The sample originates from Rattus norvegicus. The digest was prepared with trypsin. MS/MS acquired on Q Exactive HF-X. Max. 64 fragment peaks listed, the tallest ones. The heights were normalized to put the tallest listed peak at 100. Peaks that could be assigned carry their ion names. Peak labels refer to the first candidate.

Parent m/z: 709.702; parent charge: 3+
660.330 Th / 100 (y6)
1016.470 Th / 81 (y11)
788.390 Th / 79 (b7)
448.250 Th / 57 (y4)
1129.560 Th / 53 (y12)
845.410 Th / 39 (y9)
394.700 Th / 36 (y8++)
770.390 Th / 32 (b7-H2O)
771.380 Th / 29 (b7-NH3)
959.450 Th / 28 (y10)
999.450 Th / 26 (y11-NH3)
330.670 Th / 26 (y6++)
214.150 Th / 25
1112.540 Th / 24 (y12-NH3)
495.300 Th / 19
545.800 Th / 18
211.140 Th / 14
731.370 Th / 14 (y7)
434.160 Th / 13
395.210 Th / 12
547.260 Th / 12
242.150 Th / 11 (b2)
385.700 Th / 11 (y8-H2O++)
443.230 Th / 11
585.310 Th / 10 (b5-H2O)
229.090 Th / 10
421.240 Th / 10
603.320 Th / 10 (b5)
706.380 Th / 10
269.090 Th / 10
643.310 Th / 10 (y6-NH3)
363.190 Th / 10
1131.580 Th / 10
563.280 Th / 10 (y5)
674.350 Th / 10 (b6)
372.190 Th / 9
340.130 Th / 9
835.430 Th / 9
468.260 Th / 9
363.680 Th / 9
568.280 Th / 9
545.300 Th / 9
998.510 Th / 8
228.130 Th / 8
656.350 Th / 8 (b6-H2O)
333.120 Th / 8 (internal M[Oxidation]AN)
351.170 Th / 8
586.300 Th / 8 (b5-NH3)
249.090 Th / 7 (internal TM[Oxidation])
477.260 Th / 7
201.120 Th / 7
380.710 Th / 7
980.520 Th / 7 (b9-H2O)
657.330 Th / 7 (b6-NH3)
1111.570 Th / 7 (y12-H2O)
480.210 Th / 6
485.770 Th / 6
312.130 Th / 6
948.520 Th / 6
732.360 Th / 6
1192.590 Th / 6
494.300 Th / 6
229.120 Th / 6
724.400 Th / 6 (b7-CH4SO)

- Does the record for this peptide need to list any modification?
  Yes, oxidation on M5.

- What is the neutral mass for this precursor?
  It comes to 2126.084 Da, via (m/z − 1.00728) × 3.

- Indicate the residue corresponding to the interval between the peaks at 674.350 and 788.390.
  Delta = 114.040; match: asparagine (N) (residue mass 114.043).

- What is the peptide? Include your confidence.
  QILTM[Oxidation]ANPIIGNGGAPDTTAR
Assignment confidence: firm

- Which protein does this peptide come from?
  Carbamoyl-phosphate synthase [ammonia], mitochondrial (Cps1, P07756), residues 92 to 112.

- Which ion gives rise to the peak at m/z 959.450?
  What appears at m/z 959.450 is y10, namely the last 10 residues (NGGAPDTTAR), charge 1+.

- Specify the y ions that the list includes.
  y4, y5, y6, y7, y8, y9, y10, y11 and y12.